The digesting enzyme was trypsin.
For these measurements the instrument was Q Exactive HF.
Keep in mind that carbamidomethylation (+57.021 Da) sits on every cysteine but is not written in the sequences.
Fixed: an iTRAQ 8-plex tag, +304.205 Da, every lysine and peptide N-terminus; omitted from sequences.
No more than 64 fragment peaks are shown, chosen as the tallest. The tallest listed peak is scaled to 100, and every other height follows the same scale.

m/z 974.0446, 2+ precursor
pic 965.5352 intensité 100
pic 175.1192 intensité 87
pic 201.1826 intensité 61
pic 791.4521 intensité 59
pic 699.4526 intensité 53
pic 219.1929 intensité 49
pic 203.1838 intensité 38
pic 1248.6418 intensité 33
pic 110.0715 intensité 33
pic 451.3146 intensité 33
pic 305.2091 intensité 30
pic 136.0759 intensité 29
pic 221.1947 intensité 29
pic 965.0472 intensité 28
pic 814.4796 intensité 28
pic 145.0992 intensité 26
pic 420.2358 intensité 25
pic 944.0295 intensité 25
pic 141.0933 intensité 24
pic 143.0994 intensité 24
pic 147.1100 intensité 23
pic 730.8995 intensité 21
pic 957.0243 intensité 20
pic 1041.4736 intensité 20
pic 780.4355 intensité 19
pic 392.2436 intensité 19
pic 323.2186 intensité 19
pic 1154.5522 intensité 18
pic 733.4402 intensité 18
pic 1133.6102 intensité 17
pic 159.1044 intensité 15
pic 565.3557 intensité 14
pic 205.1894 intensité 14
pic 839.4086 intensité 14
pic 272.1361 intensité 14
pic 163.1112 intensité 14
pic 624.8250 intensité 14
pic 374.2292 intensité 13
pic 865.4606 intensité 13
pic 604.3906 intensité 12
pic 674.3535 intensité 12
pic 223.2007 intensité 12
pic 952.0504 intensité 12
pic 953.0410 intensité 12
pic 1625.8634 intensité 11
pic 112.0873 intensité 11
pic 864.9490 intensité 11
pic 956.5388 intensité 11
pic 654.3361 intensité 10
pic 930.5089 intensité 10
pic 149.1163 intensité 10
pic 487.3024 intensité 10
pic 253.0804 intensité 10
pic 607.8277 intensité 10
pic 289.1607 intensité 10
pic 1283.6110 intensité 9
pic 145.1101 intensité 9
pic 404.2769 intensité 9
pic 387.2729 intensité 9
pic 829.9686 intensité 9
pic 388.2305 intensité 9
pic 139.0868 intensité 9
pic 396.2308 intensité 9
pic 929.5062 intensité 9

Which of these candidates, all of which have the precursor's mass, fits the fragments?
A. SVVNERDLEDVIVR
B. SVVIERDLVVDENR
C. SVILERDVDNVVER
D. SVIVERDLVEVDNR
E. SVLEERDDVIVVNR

Option: E; peptide: SVLEERDDVIVVNR. b and y ions with a match: 3 for A, 4 for B, 3 for C, 5 for D and 17 for E.

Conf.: very high
Ions assigned:
175.1192,y1
289.1607,y2
388.2305,y3
487.3024,y4
699.4526,y6
814.4796,y7
929.5062,y8
607.8277,y10²⁺
392.2436,b1
733.4402,b4
1133.6102,b7
1248.6418,b8
624.8250,b8²⁺
674.3535,b9²⁺
730.8995,b10²⁺
780.4355,b11²⁺
829.9686,b12²⁺
272.1361,y2-NH3
965.0472,p-H2O²⁺
965.5352,p-NH3²⁺
112.0873,imm R-NH3